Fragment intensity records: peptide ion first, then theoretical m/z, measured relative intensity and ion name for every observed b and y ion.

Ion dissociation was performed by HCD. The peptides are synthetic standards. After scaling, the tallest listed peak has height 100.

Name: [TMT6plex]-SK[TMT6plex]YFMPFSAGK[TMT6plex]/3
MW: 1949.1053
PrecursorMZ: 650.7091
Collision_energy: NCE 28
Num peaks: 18
376.276 5 y1
418.247 23 y6²⁺
419.265 5 b3²⁺
433.297 16 y2
483.768 5 y7²⁺
492.800 30 b4²⁺
504.334 12 y3
558.320 100 b5²⁺
591.366 21 y4
606.846 7 b6²⁺
680.380 19 b7²⁺
723.896 9 b8²⁺
738.435 7 y5
759.415 7 b9²⁺
835.488 26 y6
966.528 2 y7
984.592 2 b4
1115.632 5 b5

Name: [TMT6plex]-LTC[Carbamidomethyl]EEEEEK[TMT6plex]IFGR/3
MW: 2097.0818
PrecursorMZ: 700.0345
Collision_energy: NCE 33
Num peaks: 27
232.140 15 y2
343.254 38 b1
379.209 16 y3
425.279 45 y5²⁺
444.302 16 b2
489.800 46 y6²⁺
492.293 17 y4
554.322 46 y7²⁺
604.333 16 b3
618.843 58 y8²⁺
683.364 42 y9²⁺
733.375 32 b4
747.885 13 y10²⁺
803.905 73 b9²⁺
827.901 23 y11²⁺
849.551 7 y5
860.447 49 b10²⁺
862.418 38 b5
878.425 100 y12²⁺
933.982 22 b11²⁺
962.492 62 b12²⁺
978.593 6 y6
991.460 25 b6
1107.636 3 y7
1120.503 17 b7
1236.679 3 y8
1249.546 15 b8

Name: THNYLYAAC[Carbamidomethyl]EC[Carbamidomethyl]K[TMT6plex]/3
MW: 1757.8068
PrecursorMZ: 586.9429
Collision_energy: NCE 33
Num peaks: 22
239.114 11 b2
268.657 13 y2²⁺
315.156 1 b5²⁺
333.178 3 y3²⁺
353.157 8 b3
376.276 69 y1
396.687 5 b6²⁺
413.193 23 y4²⁺
432.206 8 b7²⁺
448.712 2 y5²⁺
467.725 3 b8²⁺
516.220 17 b4
536.306 100 y2
629.304 29 b5
665.349 57 y3
792.367 23 b6
825.380 27 y4
863.405 20 b7
896.417 10 y5
934.442 12 b8
967.454 3 y6
1094.472 2 b9

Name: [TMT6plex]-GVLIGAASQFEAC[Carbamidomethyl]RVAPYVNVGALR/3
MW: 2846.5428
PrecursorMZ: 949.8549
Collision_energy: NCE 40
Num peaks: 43
175.119 84 y1
287.192 60 b1
288.203 13 y2
386.260 91 b2
416.262 14 y4
499.344 100 b3
515.330 11 y5
612.428 37 b4
629.373 15 y6
669.450 46 b5
728.441 11 y7
737.901 3 y13²⁺
740.487 53 b6
773.420 27 y14²⁺
811.524 28 b7
837.941 2 y15²⁺
845.451 10 b14²⁺
891.505 9 y8
894.985 10 b15²⁺
898.556 17 b8
911.475 4 y16²⁺
930.504 19 b16²⁺
975.504 3 y17²⁺
988.557 67 y9
1019.020 5 y18²⁺
1026.615 17 b9
1054.539 6 y19²⁺
1059.595 51 y10
1060.562 39 b18²⁺
1090.057 7 y20²⁺
1110.096 5 b19²⁺
1118.568 32 y21²⁺
1158.663 36 y11
1167.117 15 b20²⁺
1173.683 8 b10
1175.110 18 y22²⁺
1216.651 4 b21²⁺
1231.652 14 y23²⁺
1245.162 4 b22²⁺
1281.187 6 y24²⁺
1302.725 9 b11
1337.223 8 b24²⁺
1373.763 4 b12

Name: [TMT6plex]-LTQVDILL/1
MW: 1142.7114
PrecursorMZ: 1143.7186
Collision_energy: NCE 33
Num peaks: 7
343.254 16 b1
444.302 14 b2
572.361 33 b3
671.429 19 b4
786.456 100 b5
899.540 42 b6
1012.624 26 b7

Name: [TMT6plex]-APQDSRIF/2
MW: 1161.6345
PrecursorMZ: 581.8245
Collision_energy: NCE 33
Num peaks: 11
166.086 2 y1
279.170 4 y2
301.207 40 b1
431.725 4 y7²⁺
442.743 34 b6²⁺
499.285 9 b7²⁺
522.303 100 y4
526.319 6 b3
641.346 77 b4
728.378 2 b5
862.442 23 y7

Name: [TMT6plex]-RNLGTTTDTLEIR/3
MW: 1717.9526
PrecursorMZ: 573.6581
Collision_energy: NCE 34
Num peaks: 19
175.119 43 y1
250.661 9 b2²⁺
288.203 57 y2
307.203 3 b3²⁺
335.714 6 b4²⁺
386.237 6 b5²⁺
417.246 11 y3
436.761 9 b6²⁺
487.285 6 b7²⁺
530.330 14 y4
544.799 100 b8²⁺
595.322 46 b9²⁺
631.377 46 y5
651.864 29 b10²⁺
716.386 69 b11²⁺
746.404 23 y6
772.928 9 b12²⁺
847.452 17 y7
948.500 9 y8